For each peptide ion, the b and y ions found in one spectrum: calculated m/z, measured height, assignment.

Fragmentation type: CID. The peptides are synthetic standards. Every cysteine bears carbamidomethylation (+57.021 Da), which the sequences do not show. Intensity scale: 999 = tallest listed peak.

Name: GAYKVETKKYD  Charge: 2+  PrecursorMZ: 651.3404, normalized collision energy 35
292.129	190	b3
297.108	120	y2
375.195	10	b7(2+)
420.224	90	b4
425.203	240	y3
439.243	40	b8(2+)
503.290	689	b9(2+)
505.779	90	y8(2+)
519.293	240	b5
553.298	60	y4
584.822	999	b10(2+)
587.311	300	y9(2+)
749.383	180	b7
783.388	130	y6
877.478	290	b8
882.457	270	y7
1005.573	190	b9
1010.552	60	y8
1173.615	20	y9

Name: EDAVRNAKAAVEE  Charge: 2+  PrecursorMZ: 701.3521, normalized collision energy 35
277.103	60	y2
316.114	110	b3
343.167	10	b6(2+)
376.171	70	y3
442.733	20	b8(2+)
447.209	70	y4
478.251	120	b9(2+)
494.265	60	y9(2+)
513.770	30	b10(2+)
518.246	50	y5
543.799	30	y10(2+)
563.304	320	b11(2+)
571.283	150	b5
579.317	999	y11(2+)
627.826	500	b12(2+)
636.831	340	y12(2+)
646.341	70	y6
685.326	190	b6
756.363	360	b7
831.421	10	y8
884.458	569	b8
955.496	280	b9
987.522	20	y9
1026.533	350	b10
1125.601	260	b11

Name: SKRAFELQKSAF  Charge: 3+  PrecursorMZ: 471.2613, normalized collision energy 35
166.086	351	y1
237.123	81	y2
290.658	54	y5(2+)
295.674	162	b5(2+)
324.155	81	y3
347.200	216	y6(2+)
360.195	378	b6(2+)
372.235	81	b3
416.737	972	b7(2+)
443.272	135	b4
452.250	486	y4
480.767	162	b8(2+)
485.256	27	y8(2+)
520.774	27	y9(2+)
544.814	432	b9(2+)
580.309	729	y5
588.330	594	b10(2+)
590.341	189	b5
598.825	432	y10(2+)
623.849	999	b11(2+)
662.872	54	y11(2+)
693.393	405	y6
719.383	297	b6
822.436	81	y7
832.468	81	b7
960.526	135	b8

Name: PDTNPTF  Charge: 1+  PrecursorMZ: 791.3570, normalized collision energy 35
267.134	60	y2
314.135	60	b3
364.187	629	y3
428.178	999	b4
478.230	180	y4
525.230	90	b5
579.277	140	y5
626.278	999	b6
694.304	60	y6

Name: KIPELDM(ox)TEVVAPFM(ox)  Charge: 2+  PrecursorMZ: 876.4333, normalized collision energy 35
313.122	40	y2
410.174	529	y3
481.212	240	y4
580.280	30	y5
581.366	10	b5
671.850	20	b12(2+)
679.348	20	y6
696.393	10	b6
720.376	20	b13(2+)
793.910	70	b14(2+)
808.391	10	y7
843.428	30	b7
1056.474	10	y9
1073.518	50	b9
1171.501	10	y10
1172.587	120	b10
1271.655	380	b11
1342.692	999	b12
1510.680	70	y13

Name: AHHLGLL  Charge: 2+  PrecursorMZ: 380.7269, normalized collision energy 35
132.102	170	y1
209.103	60	b2
245.186	120	y2
258.638	40	b5(2+)
302.207	30	y3
315.180	999	b6(2+)
345.208	90	y6(2+)
346.162	100	b3
415.292	50	y4
459.246	120	b4
516.268	250	b5
552.350	70	y5
629.352	579	b6

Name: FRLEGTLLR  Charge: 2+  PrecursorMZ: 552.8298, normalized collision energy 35
175.119	240	y1
288.203	100	y2
304.177	230	b2
401.287	70	y3
409.232	10	b7(2+)
417.261	40	b3
465.774	20	b8(2+)
479.296	90	y8(2+)
502.335	40	y4
546.303	430	b4
559.356	490	y5
603.325	30	b5
688.399	330	y6
704.373	110	b6
801.483	999	y7
817.457	509	b7
930.541	639	b8
957.584	60	y8